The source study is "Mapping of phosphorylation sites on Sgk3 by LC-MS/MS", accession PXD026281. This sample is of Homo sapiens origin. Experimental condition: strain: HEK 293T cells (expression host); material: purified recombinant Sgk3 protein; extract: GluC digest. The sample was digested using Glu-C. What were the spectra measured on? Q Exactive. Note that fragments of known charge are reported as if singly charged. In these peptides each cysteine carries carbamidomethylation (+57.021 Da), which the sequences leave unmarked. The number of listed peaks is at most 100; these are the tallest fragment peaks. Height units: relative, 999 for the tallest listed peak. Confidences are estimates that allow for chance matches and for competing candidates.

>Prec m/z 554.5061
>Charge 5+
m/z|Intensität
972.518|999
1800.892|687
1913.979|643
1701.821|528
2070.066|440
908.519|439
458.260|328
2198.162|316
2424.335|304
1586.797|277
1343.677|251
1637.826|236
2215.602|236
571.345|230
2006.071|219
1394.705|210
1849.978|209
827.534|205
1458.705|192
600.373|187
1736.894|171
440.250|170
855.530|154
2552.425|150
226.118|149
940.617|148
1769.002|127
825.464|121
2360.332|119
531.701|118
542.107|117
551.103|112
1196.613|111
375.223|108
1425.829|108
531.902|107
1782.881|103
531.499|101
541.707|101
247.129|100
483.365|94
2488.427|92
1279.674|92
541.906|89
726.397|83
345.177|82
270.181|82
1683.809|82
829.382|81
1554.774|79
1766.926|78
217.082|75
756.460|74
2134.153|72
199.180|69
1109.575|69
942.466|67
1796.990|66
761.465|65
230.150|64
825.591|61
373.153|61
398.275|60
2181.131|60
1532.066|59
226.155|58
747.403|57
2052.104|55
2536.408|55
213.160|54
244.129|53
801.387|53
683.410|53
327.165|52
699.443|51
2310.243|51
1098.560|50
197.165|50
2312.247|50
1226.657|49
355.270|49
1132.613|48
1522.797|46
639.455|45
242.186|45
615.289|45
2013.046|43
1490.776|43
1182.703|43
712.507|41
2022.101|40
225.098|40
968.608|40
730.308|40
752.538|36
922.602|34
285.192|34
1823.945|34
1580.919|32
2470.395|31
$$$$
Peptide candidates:
1) DTKLIKGVIVDKDFSHPQM(+15.99)PKKVE (99%)
Mods: oxidation on M19
Bonds covered: 20 of 23
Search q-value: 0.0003
Protein: T-complex protein 1 subunit epsilon (CCT5, P48643)
Protein positions: 221-244
Order not fixed by the main ion series: P17-Q18, P20-K21, V23-E24
Fragment annotation:
213.16 → int VI
217.08 → b2
225.10 → int SH
226.12 → int PQ
226.16 → int PK
230.15 → int TK
242.19 → int KL
244.13 → int DK
247.13 → y2
270.18 → int GVI
285.19 → int KGV
327.17 → b3-H2O
345.18 → b3
355.27 → int KLI
373.15 → int PQM(+15.99)
375.22 → y3
398.28 → int IKGV
440.25 → b4-H2O
458.26 → b4
483.37 → int KLIK
531.50 → y23⁵⁺
531.70 → y23⁵⁺ M+1
531.90 → y23⁵⁺ M+2
541.71 → parent-CH4SO⁵⁺
541.91 → parent-CH4SO⁵⁺ M+1
542.11 → parent-CH4SO⁵⁺ M+2
551.10 → parent-NH3⁵⁺
571.35 → b5
600.37 → y5
683.41 → y6-CH4SO
699.44 → b6
726.40 → int PQM(+15.99)PKK
747.40 → y6
756.46 → b7
827.53 → a8
855.53 → b8
908.52 → y8-CH4SO
940.62 → a9
968.61 → b9
972.52 → y8
1109.58 → y9
1132.61 → y10-CH4SO
1182.70 → b11
1196.61 → y10
1279.67 → y11-CH4SO
1343.68 → y11
1394.71 → y12-CH4SO
1425.83 → b13
1458.71 → y12
1522.80 → y13-CH4SO
1586.80 → y13
1637.83 → y14-CH4SO
1683.81 → y14-H2O
1701.82 → y14
1736.89 → y15-CH4SO
1769.00 → a16
1782.88 → y15-H2O
1796.99 → b16
1800.89 → y15
1849.98 → y16-CH4SO
1913.98 → y16
2006.07 → y18-CH4SO
2013.05 → y17
2022.10 → b18
2070.07 → y18
2134.15 → y19-CH4SO
2181.13 → y19-NH3
2198.16 → y19
2360.33 → y21-CH4SO
2424.34 → y21
2488.43 → y22-CH4SO
2552.43 → y22